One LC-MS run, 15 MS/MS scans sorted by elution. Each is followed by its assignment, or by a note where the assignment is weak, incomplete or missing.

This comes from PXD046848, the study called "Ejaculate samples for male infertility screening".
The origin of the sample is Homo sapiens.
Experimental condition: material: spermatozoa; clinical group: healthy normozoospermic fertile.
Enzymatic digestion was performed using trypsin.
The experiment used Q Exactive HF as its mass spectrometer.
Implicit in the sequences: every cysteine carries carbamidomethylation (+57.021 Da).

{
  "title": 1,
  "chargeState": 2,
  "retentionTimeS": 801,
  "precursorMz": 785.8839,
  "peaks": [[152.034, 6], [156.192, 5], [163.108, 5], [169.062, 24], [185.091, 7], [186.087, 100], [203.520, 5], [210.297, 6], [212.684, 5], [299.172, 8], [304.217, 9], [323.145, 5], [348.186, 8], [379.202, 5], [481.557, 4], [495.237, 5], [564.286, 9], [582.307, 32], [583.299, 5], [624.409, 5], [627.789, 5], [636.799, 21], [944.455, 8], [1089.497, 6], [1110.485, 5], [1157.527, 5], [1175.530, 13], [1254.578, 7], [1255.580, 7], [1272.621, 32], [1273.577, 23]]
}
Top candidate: not identified

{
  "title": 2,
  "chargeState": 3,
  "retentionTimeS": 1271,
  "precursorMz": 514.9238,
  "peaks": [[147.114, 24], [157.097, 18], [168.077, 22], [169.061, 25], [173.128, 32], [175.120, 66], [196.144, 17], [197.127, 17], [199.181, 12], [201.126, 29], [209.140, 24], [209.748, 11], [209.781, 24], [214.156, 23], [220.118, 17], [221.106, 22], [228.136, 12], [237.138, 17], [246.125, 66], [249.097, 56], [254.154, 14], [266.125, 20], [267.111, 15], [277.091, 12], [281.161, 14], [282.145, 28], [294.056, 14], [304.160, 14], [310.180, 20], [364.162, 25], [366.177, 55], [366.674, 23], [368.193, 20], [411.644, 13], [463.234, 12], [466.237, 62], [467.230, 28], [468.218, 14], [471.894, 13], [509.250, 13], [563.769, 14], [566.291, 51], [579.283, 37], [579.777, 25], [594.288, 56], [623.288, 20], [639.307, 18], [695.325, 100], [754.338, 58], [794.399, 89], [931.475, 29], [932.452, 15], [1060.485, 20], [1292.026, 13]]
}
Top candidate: QGLSPEHVEVYER 0.99
Assignments:
168.08  b2-H2O
169.06  b2-NH3
175.12  y1
281.16  b3-H2O
282.15  b3-NH3
304.16  y2
364.16  internal-PEH
366.18  b7-H2O++
366.67  b7-NH3++
368.19  b4-H2O
466.24  y7++
467.23  y3
509.25  precursor-NH3+++
566.29  y4
579.28  y9++
594.29  b6-H2O
695.33  y5
794.40  y6
931.48  y7
1060.49  y8

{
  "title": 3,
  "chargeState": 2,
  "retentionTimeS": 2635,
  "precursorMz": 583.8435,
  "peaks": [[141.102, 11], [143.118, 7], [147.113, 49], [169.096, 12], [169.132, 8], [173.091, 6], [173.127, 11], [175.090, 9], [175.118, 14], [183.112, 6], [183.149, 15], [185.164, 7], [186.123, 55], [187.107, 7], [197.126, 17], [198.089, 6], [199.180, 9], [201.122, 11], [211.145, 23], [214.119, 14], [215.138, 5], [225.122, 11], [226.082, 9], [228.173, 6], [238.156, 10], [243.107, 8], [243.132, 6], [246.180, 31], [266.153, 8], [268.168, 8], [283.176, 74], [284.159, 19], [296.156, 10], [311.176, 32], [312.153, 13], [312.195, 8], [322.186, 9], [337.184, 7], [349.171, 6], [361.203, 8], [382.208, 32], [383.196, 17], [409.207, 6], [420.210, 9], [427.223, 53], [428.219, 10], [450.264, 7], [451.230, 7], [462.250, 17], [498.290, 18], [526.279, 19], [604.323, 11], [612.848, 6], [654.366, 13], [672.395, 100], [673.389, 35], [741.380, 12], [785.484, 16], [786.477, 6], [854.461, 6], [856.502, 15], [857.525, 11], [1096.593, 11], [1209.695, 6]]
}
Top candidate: NT(-18.01)LAIPLTDVK 0.85
Assignments:
147.11  y1
198.09  b2
246.18  y2
283.18  a3
311.18  b3
361.20  y3
382.21  b4
462.25  y4
672.40  y6
785.48  y7
856.50  y8

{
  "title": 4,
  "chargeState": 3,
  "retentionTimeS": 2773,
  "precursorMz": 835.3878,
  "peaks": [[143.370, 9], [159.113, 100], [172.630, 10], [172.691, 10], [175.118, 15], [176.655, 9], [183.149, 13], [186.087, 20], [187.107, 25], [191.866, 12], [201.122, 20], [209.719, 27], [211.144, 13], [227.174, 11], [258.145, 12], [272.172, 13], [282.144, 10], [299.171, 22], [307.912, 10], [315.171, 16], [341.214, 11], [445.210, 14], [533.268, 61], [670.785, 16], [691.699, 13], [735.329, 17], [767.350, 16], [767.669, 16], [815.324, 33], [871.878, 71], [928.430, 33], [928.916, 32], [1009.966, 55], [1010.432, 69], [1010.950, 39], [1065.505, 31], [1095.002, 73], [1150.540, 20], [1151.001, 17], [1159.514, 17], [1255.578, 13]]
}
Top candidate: SVQGLYLLCECDGTVCYGRPR at M+1 0.95
Assignments:
159.11  a2
175.12  y1
186.09  internal-QG
187.11  b2
201.12  internal-TV
227.17  internal-LL
258.15  internal-GTV
272.17  y2
299.17  internal-QGL
315.17  b3
533.27  y9++
670.79  y11++
735.33  y12++
815.32  y13++
871.88  y14++
928.43  y15++
1009.97  y16++
1065.51  y9
1095.00  y18++

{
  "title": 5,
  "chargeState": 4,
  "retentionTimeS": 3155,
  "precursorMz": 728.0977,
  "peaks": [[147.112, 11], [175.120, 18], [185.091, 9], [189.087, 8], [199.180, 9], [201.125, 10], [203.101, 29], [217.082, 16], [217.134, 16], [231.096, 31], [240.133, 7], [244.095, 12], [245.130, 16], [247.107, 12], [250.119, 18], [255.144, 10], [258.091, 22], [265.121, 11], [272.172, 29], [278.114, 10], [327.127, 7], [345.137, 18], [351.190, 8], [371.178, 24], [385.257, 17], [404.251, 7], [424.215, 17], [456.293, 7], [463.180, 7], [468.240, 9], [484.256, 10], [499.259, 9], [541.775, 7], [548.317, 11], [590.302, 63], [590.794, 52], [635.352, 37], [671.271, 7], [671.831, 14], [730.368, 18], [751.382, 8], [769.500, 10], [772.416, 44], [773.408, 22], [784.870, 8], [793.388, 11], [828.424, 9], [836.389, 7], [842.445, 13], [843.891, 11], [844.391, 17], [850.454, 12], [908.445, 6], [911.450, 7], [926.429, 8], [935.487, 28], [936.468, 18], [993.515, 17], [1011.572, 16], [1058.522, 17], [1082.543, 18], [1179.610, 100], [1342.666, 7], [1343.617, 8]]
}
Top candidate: TEKPCLLSEYTENYPFYHSYLPR at M+2 0.85; else TEKPCLLSEYTEN(+0.98)YPFYHSYLPR at M+1 0.15
Assignments under the best match:
175.12  y1
189.09  internal-SE-CO
201.13  internal-LS
203.10  a2
217.08  internal-SE
217.13  internal-PF-CO
231.10  b2
244.10  internal-EN
245.13  internal-PF
250.12  internal-NY-CO
255.14  y2-NH3
258.09  internal-PC
272.17  y2
278.11  internal-NY
371.18  internal-PCL
385.26  y3
468.24  y7++
484.26  internal-PCLL
541.78  y8++
548.32  y4
590.30  y9++
635.35  y5
671.83  y10++
772.42  y6
784.87  y12-NH3++
793.39  y12++
842.45  b7
843.89  y13++
844.39  y13++ M+1
911.45  b8-H2O
935.49  y7
1058.52  b9
1082.54  y8
1179.61  y9
1342.67  y10

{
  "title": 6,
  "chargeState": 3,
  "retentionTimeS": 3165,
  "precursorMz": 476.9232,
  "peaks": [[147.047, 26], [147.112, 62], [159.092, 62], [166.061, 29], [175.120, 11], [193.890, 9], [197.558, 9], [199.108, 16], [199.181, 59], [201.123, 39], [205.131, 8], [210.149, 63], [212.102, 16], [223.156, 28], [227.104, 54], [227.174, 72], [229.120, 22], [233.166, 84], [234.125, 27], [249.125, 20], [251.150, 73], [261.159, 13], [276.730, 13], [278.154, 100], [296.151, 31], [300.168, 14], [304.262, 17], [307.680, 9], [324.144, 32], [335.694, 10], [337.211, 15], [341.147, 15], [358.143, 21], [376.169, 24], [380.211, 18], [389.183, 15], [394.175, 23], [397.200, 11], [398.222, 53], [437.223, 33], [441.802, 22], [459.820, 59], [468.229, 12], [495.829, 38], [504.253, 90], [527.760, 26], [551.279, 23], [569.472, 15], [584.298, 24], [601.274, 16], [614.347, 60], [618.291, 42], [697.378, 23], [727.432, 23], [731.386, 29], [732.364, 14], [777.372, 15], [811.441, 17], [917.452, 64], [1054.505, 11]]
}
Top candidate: LFLHWINPEMK at M+1 0.99
Assignments:
147.11  y1
159.09  immonium W
233.17  a2
261.16  b2
278.15  y2
341.15  internal-NPE
358.14  internal-PEM
389.18  y3-H2O
504.25  y4
527.76  y8++
584.30  y9++
601.27  y5-NH3
618.29  y5
697.38  b5
731.39  y6
917.45  y7
1054.51  y8

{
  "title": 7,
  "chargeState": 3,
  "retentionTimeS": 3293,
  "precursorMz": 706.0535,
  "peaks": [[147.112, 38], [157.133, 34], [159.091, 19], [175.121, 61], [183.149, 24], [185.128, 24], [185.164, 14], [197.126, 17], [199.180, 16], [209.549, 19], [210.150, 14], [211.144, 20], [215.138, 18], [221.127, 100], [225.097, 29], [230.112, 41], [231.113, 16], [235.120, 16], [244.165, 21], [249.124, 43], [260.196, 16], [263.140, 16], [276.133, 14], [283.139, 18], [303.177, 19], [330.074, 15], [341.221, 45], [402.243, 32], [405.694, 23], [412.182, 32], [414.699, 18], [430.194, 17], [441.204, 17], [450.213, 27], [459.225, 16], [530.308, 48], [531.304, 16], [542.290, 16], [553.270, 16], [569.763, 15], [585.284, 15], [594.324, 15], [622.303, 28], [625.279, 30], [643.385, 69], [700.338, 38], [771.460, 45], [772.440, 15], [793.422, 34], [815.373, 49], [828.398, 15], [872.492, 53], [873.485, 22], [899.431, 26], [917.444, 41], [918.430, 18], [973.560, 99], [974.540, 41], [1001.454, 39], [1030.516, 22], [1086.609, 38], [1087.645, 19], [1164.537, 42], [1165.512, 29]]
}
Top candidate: EGKDPAFTALLTTQLQVQR 0.99
Assignments:
175.12  y1
303.18  y2
341.22  internal-LQV
402.24  y3
412.18  b4-H2O
414.70  b8-H2O++
430.19  b4
450.21  b9-H2O++
459.23  b9++
530.31  y4
643.39  y5
771.46  y6
828.40  b8-H2O
872.49  y7
899.43  b9-H2O
917.44  b9
973.56  y8
1030.52  b10
1086.61  y9

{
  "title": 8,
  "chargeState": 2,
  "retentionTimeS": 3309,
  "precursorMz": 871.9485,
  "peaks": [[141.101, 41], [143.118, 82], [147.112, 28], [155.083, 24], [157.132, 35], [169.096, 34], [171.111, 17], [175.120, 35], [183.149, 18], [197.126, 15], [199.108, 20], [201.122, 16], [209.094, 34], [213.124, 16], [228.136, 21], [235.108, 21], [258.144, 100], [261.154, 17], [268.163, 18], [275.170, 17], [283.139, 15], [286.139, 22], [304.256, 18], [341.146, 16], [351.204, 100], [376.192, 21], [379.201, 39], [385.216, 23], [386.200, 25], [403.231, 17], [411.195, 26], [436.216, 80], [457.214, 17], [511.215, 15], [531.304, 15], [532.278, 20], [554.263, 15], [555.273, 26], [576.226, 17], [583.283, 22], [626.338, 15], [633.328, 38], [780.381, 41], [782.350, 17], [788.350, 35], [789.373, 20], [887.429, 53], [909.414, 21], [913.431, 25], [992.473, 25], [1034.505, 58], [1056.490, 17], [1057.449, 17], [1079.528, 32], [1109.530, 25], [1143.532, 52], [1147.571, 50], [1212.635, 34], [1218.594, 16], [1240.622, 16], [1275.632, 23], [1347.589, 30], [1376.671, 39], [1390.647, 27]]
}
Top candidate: AIPAN(+0.98)GALFVAYEYSR 0.70; else AIPANGALFVAYEYSR at M+1 0.15
Assignments under the best match:
157.13  a2
175.12  y1
554.26  y4
788.35  y6
887.43  y7
1034.51  y8
1147.57  y9
1218.59  y10
1275.63  y11
1390.65  y12

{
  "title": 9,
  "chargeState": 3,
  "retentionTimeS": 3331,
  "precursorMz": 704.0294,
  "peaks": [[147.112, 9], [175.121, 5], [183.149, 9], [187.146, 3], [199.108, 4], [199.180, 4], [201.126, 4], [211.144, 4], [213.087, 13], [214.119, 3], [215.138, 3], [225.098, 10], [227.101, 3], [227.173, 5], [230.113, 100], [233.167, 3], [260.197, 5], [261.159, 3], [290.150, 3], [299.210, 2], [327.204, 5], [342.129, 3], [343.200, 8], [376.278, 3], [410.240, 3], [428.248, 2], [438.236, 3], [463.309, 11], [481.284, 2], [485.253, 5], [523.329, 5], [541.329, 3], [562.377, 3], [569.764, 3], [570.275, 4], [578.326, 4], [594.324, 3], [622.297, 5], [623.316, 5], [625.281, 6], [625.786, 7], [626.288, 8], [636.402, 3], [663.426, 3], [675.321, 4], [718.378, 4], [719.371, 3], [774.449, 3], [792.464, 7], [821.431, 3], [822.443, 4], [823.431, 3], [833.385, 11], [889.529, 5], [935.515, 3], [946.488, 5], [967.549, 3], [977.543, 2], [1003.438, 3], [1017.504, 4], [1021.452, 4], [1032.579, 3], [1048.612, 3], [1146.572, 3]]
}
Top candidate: KFN(+0.98)GEDIDTISPTLGFNIK 0.45
Assignments:
147.11  y1
260.20  y2
261.16  y4++
578.33  y5
774.45  y7-H2O
792.46  y7
1003.44  b9-H2O
1021.45  b9

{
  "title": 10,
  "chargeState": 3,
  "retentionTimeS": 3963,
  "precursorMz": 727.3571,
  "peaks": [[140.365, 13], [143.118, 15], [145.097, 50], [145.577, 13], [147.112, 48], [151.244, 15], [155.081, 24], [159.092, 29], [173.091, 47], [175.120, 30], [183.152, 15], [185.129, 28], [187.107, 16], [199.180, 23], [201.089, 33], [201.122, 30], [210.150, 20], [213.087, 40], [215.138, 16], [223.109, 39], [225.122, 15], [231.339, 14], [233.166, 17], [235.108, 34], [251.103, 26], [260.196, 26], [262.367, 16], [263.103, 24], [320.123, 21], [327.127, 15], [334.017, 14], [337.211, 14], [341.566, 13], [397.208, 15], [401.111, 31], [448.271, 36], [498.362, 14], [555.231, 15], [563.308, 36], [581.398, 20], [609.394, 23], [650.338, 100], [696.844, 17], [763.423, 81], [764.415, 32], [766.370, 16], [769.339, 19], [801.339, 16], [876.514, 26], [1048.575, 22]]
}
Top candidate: YSSVYMEAEATALLSDTSLK at M+1 0.90
Assignments:
147.11  y1
223.11  a2
251.10  b2
260.20  y2
320.12  b3-H2O
448.27  y4
563.31  y5
650.34  y6
763.42  y7
876.51  y8
1048.58  y10

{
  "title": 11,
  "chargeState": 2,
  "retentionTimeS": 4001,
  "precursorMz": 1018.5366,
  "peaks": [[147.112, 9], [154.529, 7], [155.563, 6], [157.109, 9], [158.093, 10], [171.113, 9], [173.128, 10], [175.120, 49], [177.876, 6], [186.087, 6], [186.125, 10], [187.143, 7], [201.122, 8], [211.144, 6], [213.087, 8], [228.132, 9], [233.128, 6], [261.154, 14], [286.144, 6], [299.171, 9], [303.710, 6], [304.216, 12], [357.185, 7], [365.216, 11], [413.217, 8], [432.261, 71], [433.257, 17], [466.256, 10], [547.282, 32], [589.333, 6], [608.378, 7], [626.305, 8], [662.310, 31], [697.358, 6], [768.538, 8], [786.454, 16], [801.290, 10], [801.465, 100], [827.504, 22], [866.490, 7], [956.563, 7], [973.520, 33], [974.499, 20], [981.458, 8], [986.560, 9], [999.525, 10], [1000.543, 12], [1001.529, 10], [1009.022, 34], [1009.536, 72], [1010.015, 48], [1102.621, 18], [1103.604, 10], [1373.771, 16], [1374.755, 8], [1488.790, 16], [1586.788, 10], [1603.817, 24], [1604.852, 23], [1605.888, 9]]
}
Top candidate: RPFGISALIVGFDDDGISR at M+1 0.60
Assignments:
157.11  y1-H2O
158.09  y1-NH3
175.12  y1
432.26  y4
547.28  y5
662.31  y6
1009.02  precursor-H2O++
1009.54  precursor-NH3++
1373.77  b13
1488.79  b14
1586.79  b15-NH3
1603.82  b15

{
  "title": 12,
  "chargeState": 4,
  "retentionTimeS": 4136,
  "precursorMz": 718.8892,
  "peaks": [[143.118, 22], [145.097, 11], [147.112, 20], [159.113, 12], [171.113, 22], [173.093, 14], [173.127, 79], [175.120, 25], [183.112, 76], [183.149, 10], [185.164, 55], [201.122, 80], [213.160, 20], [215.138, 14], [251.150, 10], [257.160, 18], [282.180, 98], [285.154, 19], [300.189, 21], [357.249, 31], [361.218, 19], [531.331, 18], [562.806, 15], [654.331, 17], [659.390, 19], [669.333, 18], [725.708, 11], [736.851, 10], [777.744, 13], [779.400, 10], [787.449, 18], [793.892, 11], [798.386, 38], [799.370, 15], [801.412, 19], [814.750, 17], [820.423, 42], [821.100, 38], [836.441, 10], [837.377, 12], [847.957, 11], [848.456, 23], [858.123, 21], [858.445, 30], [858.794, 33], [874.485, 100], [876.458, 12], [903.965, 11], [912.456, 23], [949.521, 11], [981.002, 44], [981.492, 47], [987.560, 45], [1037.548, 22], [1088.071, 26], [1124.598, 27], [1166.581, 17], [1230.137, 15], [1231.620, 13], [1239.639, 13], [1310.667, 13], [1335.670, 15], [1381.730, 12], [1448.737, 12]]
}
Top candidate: VTVIGAGVTLHEALEAADHLSQQGISVR at M+1 0.99
Assignments:
143.12  internal-IG-CO
171.11  internal-IG
173.13  a2
175.12  y1
183.11  b2-H2O
185.16  internal-VI-CO
201.12  b2
213.16  internal-VI
215.14  internal-TL
251.15  internal-LH
257.16  y2-NH3
282.18  b3-H2O
285.15  internal-GAGV
300.19  b3
361.22  y3
531.33  y5
562.81  y10++
654.33  y18+++
659.39  y6
725.71  y20+++
777.74  y22+++
787.45  y7
801.41  y23+++
820.42  y24+++
847.96  y16++
848.46  y16++ M+1
858.12  y25+++
874.49  y8
903.97  y17-NH3++
912.46  y17++
981.00  y18++
987.56  y9
1037.55  y19++
1088.07  y20++
1124.60  y10
1230.14  y24++
1239.64  y11
1310.67  y12
1381.73  y13

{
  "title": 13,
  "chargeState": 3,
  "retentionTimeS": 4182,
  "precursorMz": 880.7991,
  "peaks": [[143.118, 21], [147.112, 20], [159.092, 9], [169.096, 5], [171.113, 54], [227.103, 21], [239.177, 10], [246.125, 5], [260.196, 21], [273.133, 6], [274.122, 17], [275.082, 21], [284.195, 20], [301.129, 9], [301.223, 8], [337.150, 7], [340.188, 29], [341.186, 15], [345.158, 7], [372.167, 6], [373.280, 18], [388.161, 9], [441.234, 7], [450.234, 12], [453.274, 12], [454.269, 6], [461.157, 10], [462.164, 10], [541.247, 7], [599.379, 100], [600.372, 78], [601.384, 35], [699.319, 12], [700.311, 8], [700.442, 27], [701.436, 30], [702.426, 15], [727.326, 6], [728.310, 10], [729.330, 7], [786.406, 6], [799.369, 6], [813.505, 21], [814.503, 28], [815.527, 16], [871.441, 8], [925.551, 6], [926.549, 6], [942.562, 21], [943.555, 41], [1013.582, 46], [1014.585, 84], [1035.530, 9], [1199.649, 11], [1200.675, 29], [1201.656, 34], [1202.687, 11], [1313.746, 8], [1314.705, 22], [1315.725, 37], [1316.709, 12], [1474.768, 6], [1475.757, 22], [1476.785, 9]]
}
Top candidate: none found

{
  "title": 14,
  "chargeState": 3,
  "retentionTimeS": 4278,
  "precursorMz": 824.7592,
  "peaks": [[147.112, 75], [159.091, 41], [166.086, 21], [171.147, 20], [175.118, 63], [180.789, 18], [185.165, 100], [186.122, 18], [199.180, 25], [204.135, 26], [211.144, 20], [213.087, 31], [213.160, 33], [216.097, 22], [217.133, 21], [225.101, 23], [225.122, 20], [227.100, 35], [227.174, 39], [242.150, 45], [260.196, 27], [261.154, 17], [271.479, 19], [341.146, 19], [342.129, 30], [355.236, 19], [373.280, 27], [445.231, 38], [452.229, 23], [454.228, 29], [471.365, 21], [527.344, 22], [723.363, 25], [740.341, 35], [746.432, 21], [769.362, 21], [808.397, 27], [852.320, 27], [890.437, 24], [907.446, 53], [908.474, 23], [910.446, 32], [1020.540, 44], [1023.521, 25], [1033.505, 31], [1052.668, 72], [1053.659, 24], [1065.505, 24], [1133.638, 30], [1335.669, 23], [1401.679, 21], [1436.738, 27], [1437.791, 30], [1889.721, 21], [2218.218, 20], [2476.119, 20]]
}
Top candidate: SHINPTGTVLLQLENTM(+15.99)QMSLK at M+1 0.50; else SHINPTGTVLLQLENTMQM(+15.99)SLK at M+1 0.30
Assignments under the best match:
147.11  y1
225.10  b2
260.20  y2
445.23  b9-H2O++
452.23  b4
454.23  b9++
808.40  b8
890.44  b9-NH3
907.45  b9
1020.54  b10
1133.64  b11

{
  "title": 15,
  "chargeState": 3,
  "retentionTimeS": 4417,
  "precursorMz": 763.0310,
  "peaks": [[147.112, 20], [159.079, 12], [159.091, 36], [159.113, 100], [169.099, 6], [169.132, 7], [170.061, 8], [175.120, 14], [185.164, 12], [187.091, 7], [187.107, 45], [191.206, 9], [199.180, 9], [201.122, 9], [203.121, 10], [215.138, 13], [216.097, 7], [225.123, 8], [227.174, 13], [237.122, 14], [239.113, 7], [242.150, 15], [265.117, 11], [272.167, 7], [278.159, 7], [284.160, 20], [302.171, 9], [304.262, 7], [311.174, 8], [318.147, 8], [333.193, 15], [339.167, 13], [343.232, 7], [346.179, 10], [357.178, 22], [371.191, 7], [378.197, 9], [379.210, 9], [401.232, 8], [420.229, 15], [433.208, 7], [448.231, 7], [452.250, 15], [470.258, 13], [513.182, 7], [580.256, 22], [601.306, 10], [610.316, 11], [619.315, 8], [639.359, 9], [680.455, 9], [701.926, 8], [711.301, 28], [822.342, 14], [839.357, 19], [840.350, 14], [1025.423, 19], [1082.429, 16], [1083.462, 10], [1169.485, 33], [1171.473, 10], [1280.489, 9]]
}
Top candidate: SVSTLMVSALQSGWQMCSWK at M+1 0.98
Assignments:
147.11  y1
159.08  internal-SA
159.09  immonium W
159.11  a2
169.10  b2-H2O
187.11  b2
215.14  internal-TL
216.10  internal-QS
242.15  internal-LQ
284.16  internal-STL-H2O
302.17  internal-STL
318.15  internal-MVS
333.19  y2
346.18  internal-TLM
357.18  b4-H2O
420.23  y3
470.26  b5-H2O
580.26  y4
601.31  b6-H2O
619.32  b6
711.30  y5
822.34  y6-NH3
839.36  y6
1025.42  y7
1169.49  y9